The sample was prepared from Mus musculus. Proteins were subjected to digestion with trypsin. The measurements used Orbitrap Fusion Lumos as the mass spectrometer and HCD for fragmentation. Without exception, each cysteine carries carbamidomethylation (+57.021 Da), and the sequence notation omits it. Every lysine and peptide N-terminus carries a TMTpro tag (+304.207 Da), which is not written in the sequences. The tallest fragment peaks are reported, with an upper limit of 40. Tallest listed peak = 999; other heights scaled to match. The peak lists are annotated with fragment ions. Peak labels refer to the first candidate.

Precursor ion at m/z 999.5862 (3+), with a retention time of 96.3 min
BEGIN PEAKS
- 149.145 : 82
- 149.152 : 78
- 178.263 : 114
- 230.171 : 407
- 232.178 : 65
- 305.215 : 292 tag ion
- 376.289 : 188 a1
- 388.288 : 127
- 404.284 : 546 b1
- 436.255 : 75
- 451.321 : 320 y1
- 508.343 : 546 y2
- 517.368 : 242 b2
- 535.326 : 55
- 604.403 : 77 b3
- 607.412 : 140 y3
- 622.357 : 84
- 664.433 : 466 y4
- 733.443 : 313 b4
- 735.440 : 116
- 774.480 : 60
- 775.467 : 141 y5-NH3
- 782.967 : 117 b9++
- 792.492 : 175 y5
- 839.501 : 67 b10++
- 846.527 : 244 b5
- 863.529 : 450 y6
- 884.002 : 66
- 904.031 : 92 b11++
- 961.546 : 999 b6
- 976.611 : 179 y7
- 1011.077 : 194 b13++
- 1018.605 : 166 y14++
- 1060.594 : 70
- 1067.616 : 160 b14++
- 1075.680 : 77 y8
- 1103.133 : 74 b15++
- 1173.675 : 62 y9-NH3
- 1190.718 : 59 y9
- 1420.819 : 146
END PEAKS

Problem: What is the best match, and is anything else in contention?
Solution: VISELN(deam)GKNIEDVIAQGVGK [90%] / VISELNGKN(deam)IEDVIAQGVGK [5%]

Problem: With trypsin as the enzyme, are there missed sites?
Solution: The number of missed sites is 1: after K8.

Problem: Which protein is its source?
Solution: Large ribosomal subunit protein P2 (Rplp2, P99027), residues 42 to 61 (not unique: other genes encoding it, 1).